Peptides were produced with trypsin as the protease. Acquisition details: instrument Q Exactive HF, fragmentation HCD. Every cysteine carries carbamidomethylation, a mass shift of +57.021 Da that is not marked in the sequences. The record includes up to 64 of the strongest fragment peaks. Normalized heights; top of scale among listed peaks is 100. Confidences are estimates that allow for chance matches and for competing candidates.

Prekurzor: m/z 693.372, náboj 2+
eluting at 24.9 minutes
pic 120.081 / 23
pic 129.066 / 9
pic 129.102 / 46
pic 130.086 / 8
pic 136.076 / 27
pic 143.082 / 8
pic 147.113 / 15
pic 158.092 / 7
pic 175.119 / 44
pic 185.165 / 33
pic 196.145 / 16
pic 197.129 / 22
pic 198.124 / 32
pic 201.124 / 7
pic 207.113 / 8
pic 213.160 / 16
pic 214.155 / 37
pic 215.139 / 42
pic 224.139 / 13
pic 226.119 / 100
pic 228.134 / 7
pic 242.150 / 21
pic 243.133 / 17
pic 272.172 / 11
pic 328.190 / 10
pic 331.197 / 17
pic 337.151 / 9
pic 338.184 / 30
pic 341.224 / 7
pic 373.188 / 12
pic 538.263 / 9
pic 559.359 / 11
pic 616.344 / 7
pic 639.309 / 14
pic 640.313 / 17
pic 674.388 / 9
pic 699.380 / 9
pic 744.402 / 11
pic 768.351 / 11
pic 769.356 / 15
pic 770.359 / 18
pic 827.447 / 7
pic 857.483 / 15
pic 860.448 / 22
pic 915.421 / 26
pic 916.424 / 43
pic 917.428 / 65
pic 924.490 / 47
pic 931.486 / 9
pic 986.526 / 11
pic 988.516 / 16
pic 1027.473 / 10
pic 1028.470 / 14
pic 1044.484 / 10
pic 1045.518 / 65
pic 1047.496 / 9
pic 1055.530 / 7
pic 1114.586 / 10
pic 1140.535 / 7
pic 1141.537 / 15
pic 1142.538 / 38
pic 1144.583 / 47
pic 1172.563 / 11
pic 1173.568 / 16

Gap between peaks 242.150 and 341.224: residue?
Difference 99.074, in line with valine (V) (residue mass 99.068).

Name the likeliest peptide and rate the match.
QLVGGAGEDTVLAR
Posterior probability: 0.99

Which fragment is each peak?
  158.092 y1-NH3
  175.119 y1
  214.155 a2
  224.139 b2-H2O
  242.150 b2
  341.224 b3
  559.359 y5
  674.388 y6
  860.448 y8
  931.486 y9
  988.516 y10
  1045.518 y11
  1144.583 y12
Probable co-eluting peptide: LEPQFETAEYR (2+), giving b2 243.133, y2 338.184, y4 538.263, y5 639.309, y6 768.351, y7 915.421, y9 1140.535